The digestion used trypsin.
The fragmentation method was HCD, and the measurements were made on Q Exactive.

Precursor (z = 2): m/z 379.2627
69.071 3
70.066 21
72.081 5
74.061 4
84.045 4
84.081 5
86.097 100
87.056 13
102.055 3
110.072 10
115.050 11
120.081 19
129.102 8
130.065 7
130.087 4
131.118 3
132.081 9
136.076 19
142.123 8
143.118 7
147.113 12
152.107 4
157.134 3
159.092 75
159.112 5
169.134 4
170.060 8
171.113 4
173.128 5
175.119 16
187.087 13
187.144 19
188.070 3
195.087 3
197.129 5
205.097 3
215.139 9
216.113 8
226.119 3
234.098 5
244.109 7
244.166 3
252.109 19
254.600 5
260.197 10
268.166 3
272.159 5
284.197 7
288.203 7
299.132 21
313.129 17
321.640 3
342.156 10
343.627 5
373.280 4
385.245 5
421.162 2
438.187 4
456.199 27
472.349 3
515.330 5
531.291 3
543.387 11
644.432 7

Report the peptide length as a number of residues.
Residue count: 7.

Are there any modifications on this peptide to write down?
No modification to report.

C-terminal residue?
Lysine, K.

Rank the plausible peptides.
LTAVIIK [0.99]

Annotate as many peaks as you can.
y1 at 147.113, y2 at 260.197, y3 at 373.280, y4 at 472.349, y5 at 543.387, y6 at 644.432, b2 at 215.139, b4 at 385.245, y1-H2O at 129.102, y1-NH3 at 130.087, b2-H2O at 197.129, b3-H2O at 268.166, a2 at 187.144, int. TAV at 272.159, int. AVI at 284.197, immonium V at 72.081, immonium T at 74.061, immonium K-NH3 at 84.081, immonium L/I at 86.097